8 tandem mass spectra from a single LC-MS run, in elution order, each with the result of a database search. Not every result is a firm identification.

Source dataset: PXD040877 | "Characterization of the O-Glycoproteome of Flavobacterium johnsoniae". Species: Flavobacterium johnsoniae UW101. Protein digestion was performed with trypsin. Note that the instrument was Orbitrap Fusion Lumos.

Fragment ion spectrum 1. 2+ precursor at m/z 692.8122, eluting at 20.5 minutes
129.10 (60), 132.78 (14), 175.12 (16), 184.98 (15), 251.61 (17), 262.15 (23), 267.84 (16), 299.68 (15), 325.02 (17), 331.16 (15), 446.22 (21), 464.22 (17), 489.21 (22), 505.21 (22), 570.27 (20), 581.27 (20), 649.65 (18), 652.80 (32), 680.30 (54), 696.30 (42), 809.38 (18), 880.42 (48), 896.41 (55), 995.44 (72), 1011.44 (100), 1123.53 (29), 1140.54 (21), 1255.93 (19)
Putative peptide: M(ox)NKDSISEW(ox)SR
Match confidence: probable, 90%
Chemical formula: C56H89N17O22S; Share of listed intensity explained: 40%
Annotated peaks:
175.12,y1
262.15,y2
331.16,int. KDS
446.22,y3-H2O
464.22,y3
489.21,y8-H2O 2+
505.21,b4
680.30,y5
880.42,y7
995.44,y8
1123.53,y9

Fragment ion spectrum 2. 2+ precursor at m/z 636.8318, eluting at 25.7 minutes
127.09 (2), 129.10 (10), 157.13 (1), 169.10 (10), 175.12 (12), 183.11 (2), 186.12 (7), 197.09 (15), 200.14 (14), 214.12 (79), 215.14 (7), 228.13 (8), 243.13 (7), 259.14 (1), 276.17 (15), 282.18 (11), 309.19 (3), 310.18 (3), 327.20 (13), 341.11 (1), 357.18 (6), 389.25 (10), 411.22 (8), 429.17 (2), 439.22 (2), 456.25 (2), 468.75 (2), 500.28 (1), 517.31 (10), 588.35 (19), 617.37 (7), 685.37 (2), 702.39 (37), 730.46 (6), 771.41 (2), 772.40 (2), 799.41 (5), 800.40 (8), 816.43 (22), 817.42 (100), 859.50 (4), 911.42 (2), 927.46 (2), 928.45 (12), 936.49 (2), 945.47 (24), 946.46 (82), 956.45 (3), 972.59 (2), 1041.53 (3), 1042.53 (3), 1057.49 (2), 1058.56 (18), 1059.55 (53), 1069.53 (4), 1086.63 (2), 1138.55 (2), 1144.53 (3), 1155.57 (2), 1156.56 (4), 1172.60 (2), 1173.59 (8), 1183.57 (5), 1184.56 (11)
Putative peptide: VNLEN(deam)NAQITR
Match confidence: secure, 99%
Chemical formula: C52H89N17O20; Share of listed intensity explained: 77%
Annotated peaks:
175.12,y1
186.12,a2
197.09,b2-NH3
200.14,int. NL-CO
214.12,b2
215.14,int. IT
228.13,int. NL
243.13,int. LE
259.14,y2-NH3
276.17,y2
309.19,b3-H2O
310.18,b3-NH3
327.20,b3
357.18,int. NLE
389.25,y3
429.17,int. N(deam)NAQ
439.22,b4-NH3
456.25,b4
500.28,y4-NH3
517.31,y4
588.35,y5
685.37,y6-NH3
702.39,y6
799.41,y7-H2O
800.40,y7-NH3
817.42,y7
928.45,y8-H2O
946.46,y8
1041.53,y9-H2O
1042.53,y9-H2O 13C
1059.55,y9
1155.57,y10-H2O
1156.56,y10-NH3
1173.59,y10

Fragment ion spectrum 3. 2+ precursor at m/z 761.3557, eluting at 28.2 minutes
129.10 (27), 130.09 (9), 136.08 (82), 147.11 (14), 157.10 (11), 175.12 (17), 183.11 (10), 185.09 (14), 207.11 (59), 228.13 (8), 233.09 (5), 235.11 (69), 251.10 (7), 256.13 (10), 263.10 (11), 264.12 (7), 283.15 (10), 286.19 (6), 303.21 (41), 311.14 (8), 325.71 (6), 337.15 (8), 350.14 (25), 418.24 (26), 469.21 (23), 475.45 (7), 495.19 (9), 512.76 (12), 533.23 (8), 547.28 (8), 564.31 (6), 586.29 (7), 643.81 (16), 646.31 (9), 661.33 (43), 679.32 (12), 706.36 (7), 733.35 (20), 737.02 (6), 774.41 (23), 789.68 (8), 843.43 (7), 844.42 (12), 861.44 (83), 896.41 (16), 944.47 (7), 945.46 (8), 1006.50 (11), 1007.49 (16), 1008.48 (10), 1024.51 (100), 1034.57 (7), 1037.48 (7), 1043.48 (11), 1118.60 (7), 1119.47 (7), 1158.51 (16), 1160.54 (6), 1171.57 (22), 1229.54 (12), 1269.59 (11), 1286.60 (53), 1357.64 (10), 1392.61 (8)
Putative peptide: YADFYSINEDRK selected as M+1
Match confidence: secure, 99%
Chemical formula: C68H97N17O23; Share of listed intensity explained: 72%
Annotated peaks:
129.10,y1-H2O
130.09,y1-NH3
136.08,immonium Y
147.11,y1
207.11,a2
228.13,int. IN
233.09,int. YS-H2O
235.11,b2
251.10,int. YS
263.10,int. DF
283.15,int. FY-CO
286.19,y2-NH3
303.21,y2
311.14,int. FY
350.14,b3
418.24,y3
512.76,y8 2+
547.28,y4
586.29,y9 2+
643.81,y10 2+
661.33,y5
679.32,y11 2+
774.41,y6
843.43,y7-H2O
844.42,y7-NH3
861.44,y7
1006.50,y8-H2O
1024.51,y8
1171.57,y9
1269.59,y10-NH3
1286.60,y10
1357.64,y11

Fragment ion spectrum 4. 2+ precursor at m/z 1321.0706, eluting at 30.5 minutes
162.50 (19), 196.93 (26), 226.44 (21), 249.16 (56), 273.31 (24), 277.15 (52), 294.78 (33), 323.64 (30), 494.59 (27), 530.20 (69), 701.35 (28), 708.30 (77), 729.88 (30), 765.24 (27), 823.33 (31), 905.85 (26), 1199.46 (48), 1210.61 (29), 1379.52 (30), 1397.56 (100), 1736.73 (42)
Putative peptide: YIVPGC(cam)TNPQNPTGTW(diox)DGSGAC(cam)EK
Match confidence: outside chance, 35%
Close rivals: other (favoured, 65%)
Annotated peaks:
249.16,a2
277.15,b2
530.20,int. PGC(cam)TN
708.30,y7
823.33,y8
1199.46,y11
1397.56,y13
1736.73,y16

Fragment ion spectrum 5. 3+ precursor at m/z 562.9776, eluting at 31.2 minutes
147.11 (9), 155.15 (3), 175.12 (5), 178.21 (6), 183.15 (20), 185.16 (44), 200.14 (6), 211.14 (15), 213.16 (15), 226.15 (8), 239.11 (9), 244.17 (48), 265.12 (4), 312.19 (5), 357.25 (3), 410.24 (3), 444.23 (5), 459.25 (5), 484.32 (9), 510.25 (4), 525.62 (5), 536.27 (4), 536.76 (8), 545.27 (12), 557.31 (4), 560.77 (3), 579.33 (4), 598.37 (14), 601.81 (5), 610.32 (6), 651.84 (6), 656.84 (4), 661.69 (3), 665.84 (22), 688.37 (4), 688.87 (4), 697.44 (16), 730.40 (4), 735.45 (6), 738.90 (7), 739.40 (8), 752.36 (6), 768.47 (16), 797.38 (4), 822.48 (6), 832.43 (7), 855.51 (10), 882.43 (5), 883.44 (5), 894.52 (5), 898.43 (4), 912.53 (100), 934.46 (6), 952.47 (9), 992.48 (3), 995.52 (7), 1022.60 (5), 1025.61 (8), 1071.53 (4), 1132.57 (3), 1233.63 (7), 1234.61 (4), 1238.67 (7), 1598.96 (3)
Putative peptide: (+26)-IATHSESLSHLQIPK
Match confidence: favoured, 80%
Close rivals: other (outside chance, 20%)
Annotated peaks:
147.11,y1
183.15,a2
211.14,b2
226.15,y2-H2O
244.17,y2
312.19,b3
357.25,y3
459.25,y12 3+
545.27,b10 2+
601.81,b11 2+
656.84,b12-H2O 2+
665.84,b12 2+
688.37,y12 2+
688.87,y12 2+ 13C
735.45,y6
738.90,y13 2+
739.40,y13 2+ 13C
752.36,b7
822.48,y7
934.46,b9-H2O
952.47,b9
1022.60,y9
1071.53,b10-H2O
1238.67,y11

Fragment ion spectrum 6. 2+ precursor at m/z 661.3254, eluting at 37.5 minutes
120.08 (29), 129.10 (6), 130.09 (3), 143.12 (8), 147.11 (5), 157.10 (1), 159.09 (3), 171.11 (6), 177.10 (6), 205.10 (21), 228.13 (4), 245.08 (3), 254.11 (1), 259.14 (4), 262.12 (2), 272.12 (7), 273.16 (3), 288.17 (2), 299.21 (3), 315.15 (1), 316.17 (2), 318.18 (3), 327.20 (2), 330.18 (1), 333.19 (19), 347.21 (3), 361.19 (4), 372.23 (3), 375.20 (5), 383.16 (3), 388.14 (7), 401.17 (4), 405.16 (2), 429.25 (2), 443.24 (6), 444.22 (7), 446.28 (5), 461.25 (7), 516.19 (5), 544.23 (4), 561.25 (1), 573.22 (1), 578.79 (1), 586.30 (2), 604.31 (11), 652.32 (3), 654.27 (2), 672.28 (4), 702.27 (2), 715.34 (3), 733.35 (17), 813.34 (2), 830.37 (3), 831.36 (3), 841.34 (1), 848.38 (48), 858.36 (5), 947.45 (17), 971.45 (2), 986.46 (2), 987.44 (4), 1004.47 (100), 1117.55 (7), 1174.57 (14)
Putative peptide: FGIGVDEE(me)QWK
Match confidence: probable, 90%
Chemical formula: C61H88N14O19; Share of listed intensity explained: 89%
Annotated peaks:
120.08,immonium F
129.10,y1-H2O
130.09,y1-NH3
143.12,int. GI-CO
147.11,y1
157.10,int. GV
159.09,immonium W
171.11,int. GI
177.10,a2
205.10,b2
228.13,int. GIG
245.08,int. DE
254.11,int. E(me)Q-H2O
272.12,int. E(me)Q
315.15,int. QW
316.17,y2-NH3
318.18,b3
327.20,int. GIGV
333.19,y2
347.21,a4
375.20,b4
383.16,int. EE(me)Q-H2O
388.14,int. DEE(me)
401.17,int. EE(me)Q
443.24,y3-H2O
444.22,y3-NH3
461.25,y3
516.19,int. DEE(me)Q
578.79,y10-H2O 2+
586.30,y4-H2O
604.31,y4
652.32,prec-H2O 2+
715.34,y5-H2O
733.35,y5
830.37,y6-H2O
831.36,y6-NH3
848.38,y6
947.45,y7
971.45,b9-H2O
986.46,y8-H2O
987.44,y8-NH3
1004.47,y8
1117.55,y9
1174.57,y10

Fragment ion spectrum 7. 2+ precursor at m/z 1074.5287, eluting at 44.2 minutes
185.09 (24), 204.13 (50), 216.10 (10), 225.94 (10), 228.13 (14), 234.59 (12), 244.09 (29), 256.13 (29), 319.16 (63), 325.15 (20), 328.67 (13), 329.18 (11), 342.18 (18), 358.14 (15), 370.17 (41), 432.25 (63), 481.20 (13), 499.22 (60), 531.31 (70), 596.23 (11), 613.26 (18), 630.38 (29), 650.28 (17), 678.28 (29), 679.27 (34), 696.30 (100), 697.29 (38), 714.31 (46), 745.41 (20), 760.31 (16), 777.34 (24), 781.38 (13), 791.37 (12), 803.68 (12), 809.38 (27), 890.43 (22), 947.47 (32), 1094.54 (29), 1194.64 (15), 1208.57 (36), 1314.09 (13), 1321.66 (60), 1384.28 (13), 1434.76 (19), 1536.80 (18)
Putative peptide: (+26)-TGANENTIINFSDDVVIDGK
Match confidence: favoured, 80%
Close rivals: other (outside chance, 20%)
Annotated peaks:
185.09,b2
204.13,y2
216.10,int. NT
228.13,a3
244.09,int. NE
256.13,b3
319.16,y3
329.18,int. NTI
342.18,a4
358.14,int. NEN
370.17,b4
432.25,y4
481.20,b5-H2O
499.22,b5
531.31,y5
596.23,b6-NH3
613.26,b6
630.38,y6
696.30,b7-H2O
697.29,b7-NH3
714.31,b7
745.41,y7
809.38,b8-H2O
947.47,y9
1094.54,y10
1208.57,y11
1321.66,y12
1434.76,y13

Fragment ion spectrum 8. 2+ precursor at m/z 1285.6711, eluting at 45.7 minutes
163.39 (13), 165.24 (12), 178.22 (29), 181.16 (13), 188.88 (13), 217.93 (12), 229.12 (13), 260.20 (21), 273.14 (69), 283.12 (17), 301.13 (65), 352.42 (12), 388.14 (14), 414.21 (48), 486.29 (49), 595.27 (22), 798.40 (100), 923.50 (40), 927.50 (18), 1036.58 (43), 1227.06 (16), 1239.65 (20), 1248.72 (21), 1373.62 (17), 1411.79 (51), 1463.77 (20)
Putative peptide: NWITN(deam)GNTASVYLVIAQTHPELK
Match confidence: uncertain, 40%
Close rivals: NWITNGNTASVYLVIAQTHPELK selected as M+1 (outside chance, 35%); NWITNGN(deam)TASVYLVIAQTHPELK (outside chance, 10%)
Either deamidation, or the instrument picked a heavier isotope.
Annotated peaks for the first candidate:
260.20,y2
273.14,a2
283.12,b2-H2O
301.13,b2
388.14,int. TN(deam)GN
414.21,b3
486.29,y4
923.50,y8
1036.58,y9
1248.72,y11
1411.79,y12